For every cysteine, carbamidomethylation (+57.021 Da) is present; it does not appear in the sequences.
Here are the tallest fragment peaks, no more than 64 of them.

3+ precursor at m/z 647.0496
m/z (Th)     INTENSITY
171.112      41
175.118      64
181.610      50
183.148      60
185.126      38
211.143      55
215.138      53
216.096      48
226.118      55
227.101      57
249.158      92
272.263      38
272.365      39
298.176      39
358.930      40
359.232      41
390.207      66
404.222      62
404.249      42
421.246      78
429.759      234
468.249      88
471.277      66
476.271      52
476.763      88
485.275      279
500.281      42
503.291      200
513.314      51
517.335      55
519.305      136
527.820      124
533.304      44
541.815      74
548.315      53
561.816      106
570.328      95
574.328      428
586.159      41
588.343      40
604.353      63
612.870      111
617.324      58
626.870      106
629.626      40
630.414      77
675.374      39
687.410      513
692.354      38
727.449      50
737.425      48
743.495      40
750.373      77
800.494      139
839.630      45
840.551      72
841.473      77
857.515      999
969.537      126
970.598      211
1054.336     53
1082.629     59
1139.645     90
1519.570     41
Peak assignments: [(171.112, "int. LG"), (175.118, "y1"), (185.126, "int. LA"), (215.138, "int. LT"), (216.096, "int. TN"), (390.207, "y3"), (421.246, "b7++"), (476.271, "b8-H2O++"), (476.763, "b8-NH3++"), (485.275, "b8++"), (503.291, "y4"), (513.314, "b4"), (533.304, "b9-NH3++"), (541.815, "b9++"), (561.816, "b10-NH3++"), (570.328, "b10++"), (574.328, "y5"), (604.353, "y16+++"), (626.870, "b11++"), (687.410, "y6"), (800.494, "y7"), (857.515, "y8"), (969.537, "b8"), (970.598, "y9"), (1082.629, "b9"), (1139.645, "b10")]
Ranking: {"KLRN(deam)LTNQLGLLAINTR": "leaning"}
Observed mass: 1938.127 Da

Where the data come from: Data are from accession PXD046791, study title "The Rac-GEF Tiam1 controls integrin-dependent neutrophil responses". The specimen is from Mus musculus. The sample: material: neutrophils; treatment: fMLP; bait GST-Rac1-G15A; extract: GST-Rac1-G15A pull-down, high-pH reversed-phase fractions. For digestion, trypsin was used. Fragment spectra were generated by HCD and measured on Orbitrap Fusion Lumos.